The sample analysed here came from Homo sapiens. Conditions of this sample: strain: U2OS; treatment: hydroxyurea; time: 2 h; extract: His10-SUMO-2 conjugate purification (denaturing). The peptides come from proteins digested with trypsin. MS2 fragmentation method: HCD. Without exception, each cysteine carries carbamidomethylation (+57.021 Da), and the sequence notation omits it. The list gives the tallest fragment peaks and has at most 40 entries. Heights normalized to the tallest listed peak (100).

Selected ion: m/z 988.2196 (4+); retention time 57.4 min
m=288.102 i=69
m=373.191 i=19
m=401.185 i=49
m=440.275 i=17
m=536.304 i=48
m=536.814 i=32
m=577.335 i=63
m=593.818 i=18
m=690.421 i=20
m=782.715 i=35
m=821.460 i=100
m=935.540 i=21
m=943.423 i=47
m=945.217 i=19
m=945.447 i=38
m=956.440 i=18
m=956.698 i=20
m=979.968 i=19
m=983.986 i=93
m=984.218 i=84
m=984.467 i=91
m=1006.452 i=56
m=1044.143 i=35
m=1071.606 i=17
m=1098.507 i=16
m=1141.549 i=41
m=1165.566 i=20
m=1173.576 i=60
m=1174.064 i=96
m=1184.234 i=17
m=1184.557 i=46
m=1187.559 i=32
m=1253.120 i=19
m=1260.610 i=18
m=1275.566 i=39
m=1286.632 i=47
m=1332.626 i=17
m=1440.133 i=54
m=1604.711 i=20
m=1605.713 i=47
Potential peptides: {"(ac)-MNLEQERPFVCSAPGCSQRFPTEDHLMIHRHK": "probable, 90%"}
Mods: acetylation on the N-terminus
Elemental formula: C168H261N53O50S4
Monoisotopic mass: 3948.8393 Da
Precursor error: +2.5 ppm
Share of listed intensity explained: 45%
Protein: Cyclic AMP-responsive element-binding protein 5 (CREB5, Q02930)
Residues: 8-39
Organism: Homo sapiens
Observed mass: 3948.849 Da
Interpreted peaks: 440.275: y3, 577.335: y4, 690.421: y5, 821.460: y6, 1071.606: y8, 536.304: y8++, 593.818: y9++, 1173.576: y19++, 782.715: y19+++, 1332.626: y22++, 288.102: b2, 401.185: b3, 943.423: b7, 1187.559: b9, 1286.632: b10, 1604.711: b13, 1440.133: b24++, 373.191: a3